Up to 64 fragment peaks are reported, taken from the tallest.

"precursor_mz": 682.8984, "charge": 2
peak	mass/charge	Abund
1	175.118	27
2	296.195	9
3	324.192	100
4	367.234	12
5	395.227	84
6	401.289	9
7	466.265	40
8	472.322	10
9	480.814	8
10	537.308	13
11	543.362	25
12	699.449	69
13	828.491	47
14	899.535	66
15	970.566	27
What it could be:
- [Gln->pyro-Glu]-QLVAAAEGVAALIR	99%
Mods: cyclisation to pyroglutamate on the N-terminus
Formula: C61H105N17O18
Theoretical neutral mass: 1363.7823 Da
Error: -0.1 ppm
Explained intensity: 99%
Cleavages seen: 9 of 13
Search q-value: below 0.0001
Protein's organism: Pseudomonas aeruginosa
Precursor neutral mass: 1363.782 Da
Peak labels:
175.118,y1+
401.289,y3+
472.322,y4+
543.362,y5+
699.449,y7+
828.491,y8+
899.535,y9+
970.566,y10+
324.192,b3+
395.227,b4+
466.265,b5+
537.308,b6+
296.195,a3+
367.234,a4+

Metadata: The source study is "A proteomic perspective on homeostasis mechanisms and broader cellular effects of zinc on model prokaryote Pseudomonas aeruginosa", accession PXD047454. This one is from Pseudomonas aeruginosa PAO1. The sample: material: cells; medium: M9 minimal medium; time: 16 h (mid-log phase). Digestion was done with trypsin. For these measurements the instrument was Q Exactive.